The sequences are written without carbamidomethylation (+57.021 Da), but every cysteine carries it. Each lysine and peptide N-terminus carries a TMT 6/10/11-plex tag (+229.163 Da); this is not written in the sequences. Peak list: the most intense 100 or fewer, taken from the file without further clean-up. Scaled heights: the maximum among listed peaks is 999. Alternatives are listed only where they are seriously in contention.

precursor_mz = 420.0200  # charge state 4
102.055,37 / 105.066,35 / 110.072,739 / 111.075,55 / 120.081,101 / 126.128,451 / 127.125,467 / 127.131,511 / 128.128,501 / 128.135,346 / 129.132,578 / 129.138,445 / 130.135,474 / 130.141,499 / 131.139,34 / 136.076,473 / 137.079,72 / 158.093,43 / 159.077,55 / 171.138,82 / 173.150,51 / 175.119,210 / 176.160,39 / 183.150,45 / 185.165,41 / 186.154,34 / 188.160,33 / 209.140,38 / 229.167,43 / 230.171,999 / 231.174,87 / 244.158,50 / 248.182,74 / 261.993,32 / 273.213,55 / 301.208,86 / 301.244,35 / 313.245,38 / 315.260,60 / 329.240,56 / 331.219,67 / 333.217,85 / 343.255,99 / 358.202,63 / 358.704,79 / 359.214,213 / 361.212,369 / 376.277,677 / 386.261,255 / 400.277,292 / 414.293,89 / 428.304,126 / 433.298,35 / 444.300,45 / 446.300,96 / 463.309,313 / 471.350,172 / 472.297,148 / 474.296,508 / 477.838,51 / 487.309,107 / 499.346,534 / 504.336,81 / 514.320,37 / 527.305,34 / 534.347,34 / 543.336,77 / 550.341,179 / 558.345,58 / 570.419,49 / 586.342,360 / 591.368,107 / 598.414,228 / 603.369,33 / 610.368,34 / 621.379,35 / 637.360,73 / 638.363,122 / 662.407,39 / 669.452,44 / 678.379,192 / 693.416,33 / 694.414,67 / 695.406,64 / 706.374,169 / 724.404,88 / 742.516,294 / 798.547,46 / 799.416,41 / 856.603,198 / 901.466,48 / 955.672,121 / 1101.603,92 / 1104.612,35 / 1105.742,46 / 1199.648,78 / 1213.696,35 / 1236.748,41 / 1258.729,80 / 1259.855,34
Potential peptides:
- ELNHVLPLKR 0.99
Formula: C71[13C]8H135N19[15N]2O18
Theoretical neutral mass: 1676.0503 Da
Intensity explained: 50%
Protein: E3 ubiquitin-protein ligase PDZRN3 (PDZRN3, Q9UPQ7)
Protein positions: 64-73
Species: Homo sapiens
Labelled peaks:
230.17	tag ion
110.07	imm. H
129.13	tag reporter
127.13	tag reporter
128.13	tag reporter
130.14	tag reporter
130.14	tag reporter
127.13	tag reporter
126.13	tag reporter
129.14	tag reporter
586.34	b3
128.14	tag reporter
742.52	y4
359.21	b1
175.12	y1
706.37	b4-NH3
472.30	b2
428.30	y5²⁺
231.17	tag ion isotope
331.22	a1
558.35	a3
111.08	imm. H isotope
477.84	y6²⁺
444.30	a2
158.09	y1-NH3
102.06	imm. E
131.14	tag reporter

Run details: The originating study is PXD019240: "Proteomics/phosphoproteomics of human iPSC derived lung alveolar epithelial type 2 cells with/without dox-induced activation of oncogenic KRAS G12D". The sample derives from Homo sapiens. Sample conditions: strain: iPSC line with NKX2-1 GFP and SFTPC tdTomato reporters; material: iPSC-derived alveolar epithelial type 2 cells; genotype: doxycycline-inducible KRAS G12D in AAVS1; extract: whole proteome; tmt mix: doxycycline vs vehicle. The digestion used trypsin. Recorded on Q Exactive HF-X. Fragment m/z values are singly charged equivalents where a charge could be assigned, and as recorded otherwise.